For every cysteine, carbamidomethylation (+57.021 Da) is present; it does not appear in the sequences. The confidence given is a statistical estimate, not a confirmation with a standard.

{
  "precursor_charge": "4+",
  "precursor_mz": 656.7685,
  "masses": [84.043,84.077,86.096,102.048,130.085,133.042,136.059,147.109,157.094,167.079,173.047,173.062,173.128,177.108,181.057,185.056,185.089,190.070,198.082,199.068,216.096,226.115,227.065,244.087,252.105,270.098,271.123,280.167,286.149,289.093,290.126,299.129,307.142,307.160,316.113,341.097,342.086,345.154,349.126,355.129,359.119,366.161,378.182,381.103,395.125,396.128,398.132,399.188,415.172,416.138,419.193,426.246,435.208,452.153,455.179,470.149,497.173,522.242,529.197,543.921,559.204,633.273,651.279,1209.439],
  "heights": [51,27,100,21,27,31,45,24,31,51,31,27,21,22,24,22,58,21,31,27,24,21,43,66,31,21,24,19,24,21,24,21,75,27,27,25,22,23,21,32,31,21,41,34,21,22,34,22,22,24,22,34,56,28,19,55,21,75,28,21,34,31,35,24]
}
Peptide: DGAEDAQDDLAPSIQDDGCESGACK
Estimated probability: 0.90
Competing matches: -
Modified residues: only the fixed ones
Precursor error: +6.2 ppm
Neutral mass: 2623.045 Da
Residues the ladder does not order: D1-A6, Q7-C19, C24-K25
Peak annotations: 86.096 [imm L/I] | 130.085 [y1-NH3] | 216.096 [a3] | 307.142 [y2] | 355.129 [b4-H2O] | 378.182 [y3] | 435.208 [y4] | 470.149 [b5-H2O] | 522.242 [y5] | 559.204 [b6] | 633.273 [y6-H2O] | 651.279 [y6] | 1209.439 [y11-NH3]

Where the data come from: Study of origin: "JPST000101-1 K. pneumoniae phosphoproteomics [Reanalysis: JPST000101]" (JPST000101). Sample organism: Klebsiella pneumoniae. Experimental condition: extract: phosphopeptide enrichment. The digesting enzyme was trypsin. Source instrument: TripleTOF 5600.